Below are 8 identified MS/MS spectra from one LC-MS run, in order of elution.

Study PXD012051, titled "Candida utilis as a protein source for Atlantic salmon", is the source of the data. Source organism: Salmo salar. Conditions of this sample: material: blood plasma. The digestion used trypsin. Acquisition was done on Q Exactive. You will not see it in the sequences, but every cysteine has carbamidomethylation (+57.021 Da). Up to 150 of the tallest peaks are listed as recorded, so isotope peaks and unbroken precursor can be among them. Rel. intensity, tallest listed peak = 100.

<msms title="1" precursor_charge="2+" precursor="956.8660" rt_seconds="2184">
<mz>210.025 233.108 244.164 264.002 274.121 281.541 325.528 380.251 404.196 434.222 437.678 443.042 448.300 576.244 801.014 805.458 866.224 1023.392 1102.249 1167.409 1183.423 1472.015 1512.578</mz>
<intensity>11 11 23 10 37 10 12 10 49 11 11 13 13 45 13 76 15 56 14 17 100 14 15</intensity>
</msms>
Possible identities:
- ICQDNVCSCAEGDCPK (90%)
Mass error: -2.4 ppm
Peaks accounted for:
* 1183.423 = y10
* 1023.392 = y9
* 404.196 = y3
* 576.244 = y5
* 274.121 = b2
* 244.164 = y2

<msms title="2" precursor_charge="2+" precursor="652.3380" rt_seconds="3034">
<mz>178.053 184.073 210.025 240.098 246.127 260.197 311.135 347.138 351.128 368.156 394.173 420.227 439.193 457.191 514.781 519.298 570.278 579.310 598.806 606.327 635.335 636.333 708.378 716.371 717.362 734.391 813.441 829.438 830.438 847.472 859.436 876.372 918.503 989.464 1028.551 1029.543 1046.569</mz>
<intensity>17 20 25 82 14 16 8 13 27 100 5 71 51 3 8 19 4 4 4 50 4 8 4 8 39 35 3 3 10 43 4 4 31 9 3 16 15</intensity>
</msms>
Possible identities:
- EQQALQSVCLK (99%)
Mass error: +1.0 ppm
Peaks accounted for:
* 368.156 = b3-H2O
* 240.098 = b2-H2O
* 420.227 = y3
* 439.193 = b4-H2O
* 606.327 = y5
* 847.472 = y7
* 717.362 = y6-NH3
* 734.391 = y6
* 918.503 = y8
* 519.298 = y4
* 1029.543 = y9-NH3
* 260.197 = y2
* 1046.569 = y9
* 347.138 = internal-SVC
* 830.438 = y7-NH3
* 514.781 = y9-H2O(2+)
* 716.371 = y6-H2O
* 579.310 = y10-NH3(2+)
* 1028.551 = y9-H2O

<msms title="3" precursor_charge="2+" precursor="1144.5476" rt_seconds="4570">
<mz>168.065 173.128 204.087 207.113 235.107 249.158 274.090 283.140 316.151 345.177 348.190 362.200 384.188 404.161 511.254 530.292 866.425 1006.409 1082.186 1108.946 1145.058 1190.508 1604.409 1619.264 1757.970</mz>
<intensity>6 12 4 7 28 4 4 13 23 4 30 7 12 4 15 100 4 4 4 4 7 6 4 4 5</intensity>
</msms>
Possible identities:
- SFIYIEKDQECMTIPANTK (90%)
Mass error: -2.5 ppm
Peaks accounted for:
* 530.292 = y5
* 348.190 = b3
* 235.107 = b2
* 511.254 = b4
* 283.140 = internal-PAN
* 384.188 = internal-PANT
* 207.113 = a2
* 362.200 = y3
* 345.177 = y3-NH3

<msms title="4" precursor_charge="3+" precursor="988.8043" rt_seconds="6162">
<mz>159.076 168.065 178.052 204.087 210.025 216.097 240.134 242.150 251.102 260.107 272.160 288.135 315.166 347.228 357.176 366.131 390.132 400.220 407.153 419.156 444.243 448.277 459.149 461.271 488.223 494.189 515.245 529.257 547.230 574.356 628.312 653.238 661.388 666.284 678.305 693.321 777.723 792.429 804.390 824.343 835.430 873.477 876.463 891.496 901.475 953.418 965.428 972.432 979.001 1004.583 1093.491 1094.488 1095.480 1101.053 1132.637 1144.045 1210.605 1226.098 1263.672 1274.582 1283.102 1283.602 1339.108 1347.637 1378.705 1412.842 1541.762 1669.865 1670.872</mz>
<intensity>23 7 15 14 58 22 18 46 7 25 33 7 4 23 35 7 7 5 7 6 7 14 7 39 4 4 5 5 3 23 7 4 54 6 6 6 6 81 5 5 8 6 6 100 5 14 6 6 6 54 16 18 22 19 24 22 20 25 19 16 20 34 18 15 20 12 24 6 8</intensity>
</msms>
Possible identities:
- SAIQDYSDEGTQKYDMQIVMSLNTVK (99%)
Mass error: +0.6 ppm
Peaks accounted for:
* 891.496 = y8
* 792.429 = y7
* 1004.583 = y9
* 661.388 = y6
* 242.150 = internal-IQ
* 461.271 = y4
* 357.176 = internal-IQD
* 1283.602 = y22(2+)+i
* 272.160 = b3
* 260.107 = internal-MQ
* 1132.637 = y10
* 1541.762 = y13
* 159.076 = b2
* 574.356 = y5
* 347.228 = y3
* 216.097 = internal-NT
* 1144.045 = y20(2+)
* 1378.705 = y12
* 1283.102 = y22(2+)
* 1263.672 = y11
* 1274.582 = y22-NH3(2+)
* 835.430 = y14(2+)
* 1670.872 = y14+i
* 251.102 = internal-YS
* 444.243 = y4-NH3
* 366.131 = internal-DYS
* 407.153 = internal-QDY
* 1669.865 = y14
* 678.305 = b6
* 873.477 = y8-H2O
* 400.220 = b4
* 515.245 = b5
* 315.166 = internal-SLN
* 494.189 = internal-QDYS

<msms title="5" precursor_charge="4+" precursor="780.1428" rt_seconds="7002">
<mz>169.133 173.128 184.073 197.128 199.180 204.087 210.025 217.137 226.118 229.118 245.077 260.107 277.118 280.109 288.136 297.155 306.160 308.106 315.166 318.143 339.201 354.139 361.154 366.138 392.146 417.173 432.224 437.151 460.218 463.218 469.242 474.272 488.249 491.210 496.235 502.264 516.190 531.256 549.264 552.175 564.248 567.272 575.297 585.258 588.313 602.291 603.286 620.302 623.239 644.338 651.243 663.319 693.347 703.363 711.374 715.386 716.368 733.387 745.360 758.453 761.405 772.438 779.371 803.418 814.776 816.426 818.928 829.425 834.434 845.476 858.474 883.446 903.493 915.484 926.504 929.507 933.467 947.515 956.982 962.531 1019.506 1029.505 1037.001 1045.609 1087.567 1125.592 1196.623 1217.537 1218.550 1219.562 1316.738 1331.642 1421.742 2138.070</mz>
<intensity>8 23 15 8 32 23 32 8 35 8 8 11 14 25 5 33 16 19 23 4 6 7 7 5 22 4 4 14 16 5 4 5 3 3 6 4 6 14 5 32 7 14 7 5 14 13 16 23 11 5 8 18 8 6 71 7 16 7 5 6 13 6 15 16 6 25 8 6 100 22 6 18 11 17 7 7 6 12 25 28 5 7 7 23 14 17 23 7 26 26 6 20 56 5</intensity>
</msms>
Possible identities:
- ASFTNVIITVCFEDVPQAYKPGIAYEGK (90%)
Mass error: -3.5 ppm
Peaks accounted for:
* 834.434 = y8
* 711.374 = y13(2+)
* 1421.742 = y13
* 297.155 = internal-PQA
* 552.175 = internal-CFED
* 962.531 = y9
* 816.426 = y8-H2O
* 1196.623 = y11
* 620.302 = b6
* 315.166 = y3-H2O
* 392.146 = internal-FED
* 1125.592 = y10
* 716.368 = b7-NH3
* 460.218 = internal-PQAY
* 567.272 = y5
* 588.313 = internal-PQAYK
* 437.151 = internal-CFE
* 602.291 = b6-H2O
* 947.515 = b9
* 361.154 = internal-TVC
* 733.387 = b7
* 929.507 = b9-H2O
* 715.386 = b7-H2O
* 496.235 = y4
* 339.201 = internal-PGIA
* 549.264 = y5-H2O
* 288.136 = b3-H2O
* 502.264 = internal-PGIAY
* 491.210 = internal-FEDV

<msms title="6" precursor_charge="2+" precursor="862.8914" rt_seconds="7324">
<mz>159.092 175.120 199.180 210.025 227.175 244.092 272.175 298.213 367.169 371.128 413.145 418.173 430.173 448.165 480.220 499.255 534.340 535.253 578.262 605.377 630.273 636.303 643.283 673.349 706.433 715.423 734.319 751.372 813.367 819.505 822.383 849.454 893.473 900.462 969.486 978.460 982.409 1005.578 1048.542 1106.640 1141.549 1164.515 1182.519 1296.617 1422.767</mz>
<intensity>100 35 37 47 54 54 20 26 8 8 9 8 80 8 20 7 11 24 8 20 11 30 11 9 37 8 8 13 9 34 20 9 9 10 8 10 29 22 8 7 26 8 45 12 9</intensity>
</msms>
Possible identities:
- NEWISICWTWDSK (99%)
Mass error: +1.0 ppm
Peaks accounted for:
* 159.092 = W immonium
* 430.173 = b3
* 244.092 = b2
* 1182.519 = y9
* 636.303 = y5
* 982.409 = y7
* 535.253 = y4
* 822.383 = y6
* 413.145 = b3-NH3
* 448.165 = internal-CWT
* 1164.515 = y9-H2O

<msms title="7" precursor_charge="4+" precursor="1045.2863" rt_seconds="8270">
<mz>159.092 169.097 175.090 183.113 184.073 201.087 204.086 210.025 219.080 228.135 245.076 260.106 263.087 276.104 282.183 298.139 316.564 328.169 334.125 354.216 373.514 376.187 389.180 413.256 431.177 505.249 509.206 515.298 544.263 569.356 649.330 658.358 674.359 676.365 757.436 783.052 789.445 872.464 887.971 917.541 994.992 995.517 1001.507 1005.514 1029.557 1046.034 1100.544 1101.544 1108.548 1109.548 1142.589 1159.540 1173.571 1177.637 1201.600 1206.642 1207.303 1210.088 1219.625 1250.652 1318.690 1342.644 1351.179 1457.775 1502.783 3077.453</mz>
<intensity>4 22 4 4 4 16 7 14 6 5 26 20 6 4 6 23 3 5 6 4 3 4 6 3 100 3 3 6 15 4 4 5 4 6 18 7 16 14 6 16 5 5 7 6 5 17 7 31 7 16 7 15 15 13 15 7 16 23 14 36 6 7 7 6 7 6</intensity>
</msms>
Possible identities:
- M[Oxidation]AGLGLYGHYVRPHVGTYLDEAITSIKGYLDKVLPAED (90%)
Mass error: -0.8 ppm
Peaks accounted for:
* 431.177 = y4
* 245.076 = y2-H2O
* 298.139 = internal-PAE
* 1207.303 = y32(3+)
* 1173.571 = b21(2+)
* 1201.600 = y11-H2O
* 544.263 = y5
* 1219.625 = y11
* 1351.179 = b25-NH3(2+)
* 1100.544 = b20-NH3(2+)
* 219.080 = b2
* 389.180 = b4
* 282.183 = internal-LPA
* 334.125 = y3
* 263.087 = y2
* 994.992 = b18(2+)
* 658.358 = b7-CH4SO
* 228.135 = internal-GLG
* 674.359 = y12(2+)
* 276.104 = b3

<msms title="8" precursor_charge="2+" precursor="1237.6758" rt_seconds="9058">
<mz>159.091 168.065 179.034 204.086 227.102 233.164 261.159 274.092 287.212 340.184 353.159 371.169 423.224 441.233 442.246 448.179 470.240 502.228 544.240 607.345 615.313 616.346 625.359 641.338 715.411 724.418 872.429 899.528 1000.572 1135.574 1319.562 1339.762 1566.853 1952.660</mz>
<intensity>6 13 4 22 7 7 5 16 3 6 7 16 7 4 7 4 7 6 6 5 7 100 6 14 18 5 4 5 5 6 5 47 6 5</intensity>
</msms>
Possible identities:
- LFENGVTFNIPELTLAVPSWVK (90%)
Mass error: +4.6 ppm
Peaks accounted for:
* 616.346 = y5
* 1339.762 = y12
* 715.411 = y6
* 371.169 = internal-PSW
* 233.164 = a2
* 470.240 = internal-VPSW
* 227.102 = internal-PE
* 353.159 = internal-PSW-H2O
* 340.184 = internal-IPE
* 1135.574 = b10
* 544.240 = b5-NH3
* 159.091 = W immonium
* 1566.853 = y14
* 261.159 = b2
* 1000.572 = y9
* 899.528 = y8
* 441.233 = internal-PELT
* 448.179 = internal-FENG